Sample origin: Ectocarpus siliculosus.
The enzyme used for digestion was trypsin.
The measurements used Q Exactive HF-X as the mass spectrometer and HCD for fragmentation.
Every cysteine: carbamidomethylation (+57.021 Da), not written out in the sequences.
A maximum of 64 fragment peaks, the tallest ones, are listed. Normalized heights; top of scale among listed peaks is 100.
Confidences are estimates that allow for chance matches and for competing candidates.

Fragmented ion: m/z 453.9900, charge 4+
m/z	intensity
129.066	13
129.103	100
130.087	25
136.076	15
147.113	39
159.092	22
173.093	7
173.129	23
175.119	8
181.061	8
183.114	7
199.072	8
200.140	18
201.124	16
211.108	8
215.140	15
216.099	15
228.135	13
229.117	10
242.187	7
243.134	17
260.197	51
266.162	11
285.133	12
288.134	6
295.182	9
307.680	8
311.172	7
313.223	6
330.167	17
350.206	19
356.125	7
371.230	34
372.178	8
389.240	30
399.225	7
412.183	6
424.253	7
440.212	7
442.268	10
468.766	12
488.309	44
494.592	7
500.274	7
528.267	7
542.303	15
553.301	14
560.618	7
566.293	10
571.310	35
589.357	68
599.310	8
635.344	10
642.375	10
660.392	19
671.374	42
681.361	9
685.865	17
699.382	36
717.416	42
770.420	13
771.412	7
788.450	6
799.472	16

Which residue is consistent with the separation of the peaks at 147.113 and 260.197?
Peak-to-peak difference 113.084; matches leucine or isoleucine (L/I), residue mass 113.084.

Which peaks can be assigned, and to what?
y1 +K at 147.113, y2 +L at 260.197, y6 at 671.374, y7 +K at 799.472, y8^2 +H at 468.766, y9^2 +F at 542.303, y10^2 +W at 635.344, y11^2 +T at 685.865, b2 +VQ at 228.135, y1-18 at 129.103, y1-17 at 130.087, y2-18 at 242.187, y3-18 at 313.223, b2-17 at 211.108, a2 at 200.140, int. PENA at 412.183, int. WFHK at 599.310, imm W at 159.092

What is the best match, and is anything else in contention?
VQSQTWFHKPENALK
Certainty: confident, 99%

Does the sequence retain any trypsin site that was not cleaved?
It has none.

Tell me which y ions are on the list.
y1, y2, y6, y7, y8, y9, y10 and y11.

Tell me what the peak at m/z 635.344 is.
The peak at m/z 635.344 is y10^2: the last 10 residues (WFHKPENALK), charge 2+.

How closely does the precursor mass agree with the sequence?
By calculation the m/z is 453.9902, which means an error of -0.5 ppm.